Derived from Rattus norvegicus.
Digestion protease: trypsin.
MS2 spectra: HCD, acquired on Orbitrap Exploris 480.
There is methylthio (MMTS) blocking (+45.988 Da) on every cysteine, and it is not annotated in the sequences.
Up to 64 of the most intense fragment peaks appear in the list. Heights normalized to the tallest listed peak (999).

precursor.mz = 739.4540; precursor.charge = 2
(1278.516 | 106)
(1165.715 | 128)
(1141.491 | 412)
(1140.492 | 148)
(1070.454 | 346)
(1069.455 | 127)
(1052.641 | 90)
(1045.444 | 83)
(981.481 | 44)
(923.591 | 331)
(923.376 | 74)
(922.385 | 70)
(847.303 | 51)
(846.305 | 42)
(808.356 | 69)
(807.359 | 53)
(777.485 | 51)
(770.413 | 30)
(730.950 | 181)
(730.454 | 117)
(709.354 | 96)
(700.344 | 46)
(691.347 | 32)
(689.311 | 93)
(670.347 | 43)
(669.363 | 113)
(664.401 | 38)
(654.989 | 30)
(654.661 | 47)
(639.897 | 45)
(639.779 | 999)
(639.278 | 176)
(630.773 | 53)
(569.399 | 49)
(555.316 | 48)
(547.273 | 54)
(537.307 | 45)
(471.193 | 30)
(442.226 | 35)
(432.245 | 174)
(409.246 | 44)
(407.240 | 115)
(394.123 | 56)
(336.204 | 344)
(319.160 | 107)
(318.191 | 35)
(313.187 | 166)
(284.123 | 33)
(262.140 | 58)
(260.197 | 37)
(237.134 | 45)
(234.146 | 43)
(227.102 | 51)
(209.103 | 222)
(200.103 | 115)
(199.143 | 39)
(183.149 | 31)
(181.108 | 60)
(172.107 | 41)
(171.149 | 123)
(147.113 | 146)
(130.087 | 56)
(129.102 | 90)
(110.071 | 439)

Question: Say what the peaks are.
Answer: 147.113 -> y(1), 260.197 -> y(2), 569.399 -> y(5), 923.591 -> y(8), 1052.641 -> y(9), 1165.715 -> y(10), 639.897 -> y(11)++, 200.103 -> b(2), 313.187 -> b(3), 555.316 -> b(5), 129.102 -> y(1)-H2O, 130.087 -> y(1)-NH3, 409.246 -> b(4)-NH3, 537.307 -> b(5)-H2O, 172.107 -> a(2), 730.454 -> precursor-H2O++, 730.950 -> precursor-NH3++, 664.401 -> int(PEKPIV)

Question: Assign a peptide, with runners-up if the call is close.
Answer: QAILEPEKPIVLK (high)